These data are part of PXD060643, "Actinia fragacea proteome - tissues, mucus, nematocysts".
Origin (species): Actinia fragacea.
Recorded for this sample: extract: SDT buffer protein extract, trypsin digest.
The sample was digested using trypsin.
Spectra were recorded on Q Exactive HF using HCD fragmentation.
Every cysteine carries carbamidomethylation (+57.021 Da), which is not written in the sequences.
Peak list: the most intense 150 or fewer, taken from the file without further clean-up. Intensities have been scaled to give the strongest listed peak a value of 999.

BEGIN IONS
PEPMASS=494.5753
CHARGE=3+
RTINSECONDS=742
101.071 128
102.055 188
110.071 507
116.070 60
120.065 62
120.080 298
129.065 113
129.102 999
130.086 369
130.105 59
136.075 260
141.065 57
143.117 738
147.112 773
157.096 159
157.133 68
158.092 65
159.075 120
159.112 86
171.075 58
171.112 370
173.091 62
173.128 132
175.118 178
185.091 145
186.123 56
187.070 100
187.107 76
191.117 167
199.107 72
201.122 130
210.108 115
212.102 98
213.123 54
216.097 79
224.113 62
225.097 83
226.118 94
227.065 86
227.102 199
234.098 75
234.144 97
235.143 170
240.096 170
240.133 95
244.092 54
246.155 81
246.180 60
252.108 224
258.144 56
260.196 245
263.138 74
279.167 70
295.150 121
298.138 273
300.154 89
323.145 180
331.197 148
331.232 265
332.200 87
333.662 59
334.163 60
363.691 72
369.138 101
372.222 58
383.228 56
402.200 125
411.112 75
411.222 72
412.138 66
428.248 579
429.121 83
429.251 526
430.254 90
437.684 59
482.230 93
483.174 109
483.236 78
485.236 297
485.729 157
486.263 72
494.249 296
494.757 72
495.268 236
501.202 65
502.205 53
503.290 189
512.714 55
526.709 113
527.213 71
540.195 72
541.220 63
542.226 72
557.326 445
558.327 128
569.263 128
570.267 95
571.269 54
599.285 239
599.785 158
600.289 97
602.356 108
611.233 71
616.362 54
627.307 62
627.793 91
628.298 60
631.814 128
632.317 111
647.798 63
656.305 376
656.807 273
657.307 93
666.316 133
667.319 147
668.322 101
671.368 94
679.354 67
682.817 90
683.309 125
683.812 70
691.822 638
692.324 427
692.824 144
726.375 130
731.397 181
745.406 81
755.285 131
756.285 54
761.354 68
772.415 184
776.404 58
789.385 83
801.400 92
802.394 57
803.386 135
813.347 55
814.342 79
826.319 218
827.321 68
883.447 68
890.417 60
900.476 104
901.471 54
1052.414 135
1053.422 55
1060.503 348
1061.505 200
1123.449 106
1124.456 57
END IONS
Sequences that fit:
  VAGGHCQTNPEALK, probability 0.99
Chemical formula: C61H100N20O21S
Calculated monoisotopic mass: 1480.7093 Da
Mass error: -3.5 ppm
Matched intensity: 46%
Bonds covered: 12 of 13
Source protein: Metalloendopeptidase (LOC116301183, A0A6P8IH27)
Measured neutral mass: 1480.704 Da
Order not shown by the fragments: P10-E11
Explained peaks: 101.071 is Q immonium; 102.055 is E immonium; 110.071 is H immonium; 129.102 is y1-H2O; 130.086 is y1-NH3; 130.105 is y1-H2O M+1; 143.117 is a2; 147.112 is y1; 171.112 is b2; 252.108 is int(GGH); 260.196 is y2; 279.167 is y5^2; 298.138 is int(PEA); 323.145 is int(AGGH); 331.232 is y3; 411.222 is int(PEAL); 412.138 is int(GGHC); 483.174 is int(GHCQ); 557.326 is y5; 558.327 is y5 M+1; 599.285 is y10^2; 599.785 is y10^2 M+1; 600.289 is y10^2 M+2; 627.793 is y11^2; 628.298 is y11^2 M+1; 647.798 is y12-NH3^2; 656.305 is y12^2; 656.807 is y12^2 M+1; 657.307 is y12^2 M+2; 671.368 is y6; 682.817 is y13-H2O^2; 683.309 is y13-NH3^2; 683.812 is y13-NH3^2 M+1; 691.822 is y13^2; 692.324 is y13^2 M+1; 692.824 is y13^2 M+2; 772.415 is y7; 883.447 is y8-NH3; 900.476 is y8; 901.471 is y8 M+1; 1060.503 is y9; 1061.505 is y9 M+1